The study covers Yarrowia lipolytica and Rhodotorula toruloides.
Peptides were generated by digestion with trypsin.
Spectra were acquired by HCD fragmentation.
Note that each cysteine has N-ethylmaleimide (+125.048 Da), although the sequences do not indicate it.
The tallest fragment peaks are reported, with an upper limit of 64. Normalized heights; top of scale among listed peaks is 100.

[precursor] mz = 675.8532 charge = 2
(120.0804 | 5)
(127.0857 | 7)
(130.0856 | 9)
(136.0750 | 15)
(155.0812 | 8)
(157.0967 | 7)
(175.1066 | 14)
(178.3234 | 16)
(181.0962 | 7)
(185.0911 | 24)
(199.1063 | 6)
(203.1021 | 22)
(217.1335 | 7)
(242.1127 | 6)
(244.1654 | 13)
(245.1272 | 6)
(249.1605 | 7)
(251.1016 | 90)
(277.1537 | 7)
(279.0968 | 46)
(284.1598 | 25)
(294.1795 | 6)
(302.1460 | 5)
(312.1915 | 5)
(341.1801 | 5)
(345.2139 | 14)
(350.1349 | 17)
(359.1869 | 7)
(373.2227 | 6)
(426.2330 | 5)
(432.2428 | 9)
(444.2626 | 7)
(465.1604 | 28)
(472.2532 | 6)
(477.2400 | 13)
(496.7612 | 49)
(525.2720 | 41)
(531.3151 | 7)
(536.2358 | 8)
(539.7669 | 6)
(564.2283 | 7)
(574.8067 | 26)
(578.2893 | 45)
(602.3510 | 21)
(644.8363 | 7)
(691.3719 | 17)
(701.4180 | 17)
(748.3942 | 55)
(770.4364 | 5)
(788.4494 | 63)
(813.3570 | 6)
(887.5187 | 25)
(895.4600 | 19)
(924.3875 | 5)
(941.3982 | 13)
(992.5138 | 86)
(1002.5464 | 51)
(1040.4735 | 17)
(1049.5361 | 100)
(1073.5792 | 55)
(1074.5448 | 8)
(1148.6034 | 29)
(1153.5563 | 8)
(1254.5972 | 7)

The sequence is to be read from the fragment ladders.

The precursor has m/z 675.8532 and charge 2+, which gives a neutral mass of 1349.692 Da.

y fragments, read from the C-terminus, starting with one water and one proton (19.018):
y ion 477.2400: +458.2222 = a gap (residues unknown)
y ion 578.2893: +101.0493 = T
y ion 691.3719: +113.0826 = L/I
y ion 748.3942: +57.0223 = G
y ion 895.4600: +147.0658 = F
y ion 992.5138: +97.0538 = P
y ion 1049.5361: +57.0223 = G
y ion 1148.6034: +99.0673 = V
Remainder from the last y ion to MH+: 202.10 = possibly A + M, or T + T (order not shown)

Combined: <202.10>VGPFGLT<458.2222>. These steps give only the mass of each gap. I and L are not distinguished.

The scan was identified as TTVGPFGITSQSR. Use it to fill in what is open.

202.10 Da is TT, whose residues add up to 202.095.
458.2222 Da is SQSR, whose residues add up to 458.224.
Whole peptide: calculated 1349.694 Da, measured 1349.692.

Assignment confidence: confident, 99%
Annotation: y10 (1049.5361) | y9 (992.5138) | y7 (748.3942) | y9²⁺ (496.7612) | y5 (578.2893) | y10²⁺ (525.2720) | y11 (1148.6034) | y11²⁺ (574.8067) | b3-H2O (284.1598) | b2-H2O (185.0911) | b2 (203.1021) | y8 (895.4600) | y6 (691.3719) | a2 (175.1066) | y4 (477.2400) | GP internal (155.0812) | VG internal (157.0967) | GP-CO internal (127.0857) | y2-NH3 (245.1272) | F immonium (120.0804) | b4-H2O (341.1801)
Probable second peptide in the scan: DYADVSVAVSTPK (2+), giving y2 (244.1654) | b2 (279.0968) | y3 (345.2139) | b3 (350.1349) | y4 (432.2428) | b4 (465.1604) | y5 (531.3151) | b5 (564.2283) | y6 (602.3510) | y7 (701.4180) | y8 (788.4494) | y9 (887.5187) | y10 (1002.5464) | y11 (1073.5792)